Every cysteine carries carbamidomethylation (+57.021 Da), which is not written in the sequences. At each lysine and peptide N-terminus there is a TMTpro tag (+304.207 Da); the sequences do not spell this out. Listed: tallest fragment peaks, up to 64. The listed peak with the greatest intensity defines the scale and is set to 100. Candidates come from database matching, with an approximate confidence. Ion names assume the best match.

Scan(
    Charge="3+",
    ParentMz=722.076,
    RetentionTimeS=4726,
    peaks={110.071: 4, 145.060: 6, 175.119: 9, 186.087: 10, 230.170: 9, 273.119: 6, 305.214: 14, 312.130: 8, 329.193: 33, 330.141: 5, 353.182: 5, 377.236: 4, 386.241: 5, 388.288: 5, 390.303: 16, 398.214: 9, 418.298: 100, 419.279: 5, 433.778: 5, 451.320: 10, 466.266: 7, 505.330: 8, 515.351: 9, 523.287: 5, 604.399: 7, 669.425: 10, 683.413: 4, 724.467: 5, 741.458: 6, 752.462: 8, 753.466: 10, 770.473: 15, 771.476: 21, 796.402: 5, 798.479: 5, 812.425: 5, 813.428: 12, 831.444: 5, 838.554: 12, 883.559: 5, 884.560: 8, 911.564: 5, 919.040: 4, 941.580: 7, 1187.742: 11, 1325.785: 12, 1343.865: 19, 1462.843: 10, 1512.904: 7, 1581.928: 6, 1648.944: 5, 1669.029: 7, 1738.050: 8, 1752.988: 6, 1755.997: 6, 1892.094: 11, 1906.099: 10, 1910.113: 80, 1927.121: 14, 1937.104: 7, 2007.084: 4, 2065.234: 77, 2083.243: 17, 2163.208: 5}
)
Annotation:
175.119 → y1 +R
329.193 → y3 +PG
418.298 → b1 +L
505.330 → b2 +S
604.399 → b3 +V
741.458 → b4 +H
798.479 → b5 +G
911.564 → b6 +L
1343.865 → b7 +K
1669.029 → b10 +PLD
398.214 → y4-H3PO4
1325.785 → y10-H3PO4
1462.843 → y11-H3PO4
1648.944 → y13-H3PO4
1738.050 → b11-H3PO4
390.303 → a1
110.071 → H immonium
305.214 → whole tag
Ranking:
- LSVHGLKPLDS[Phospho]PGR, very high
Share of listed intensity explained: 36% | Backbone bonds with an ion: 10 of 13 | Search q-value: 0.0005 | Source protein: Thyroid hormone receptor interactor 11 (Trip11, B2RY51) | Organism: Mus musculus | Order not shown by the fragments: P8-D10, P12-G13

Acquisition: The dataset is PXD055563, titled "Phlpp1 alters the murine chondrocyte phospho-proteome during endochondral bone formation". The sample derives from Mus musculus. Sample details: material: chondrocytes; extract: phosphopeptide enriched (Fe-NTA); fraction: 02. Digestion: trypsin. Instrument = Orbitrap Fusion Lumos.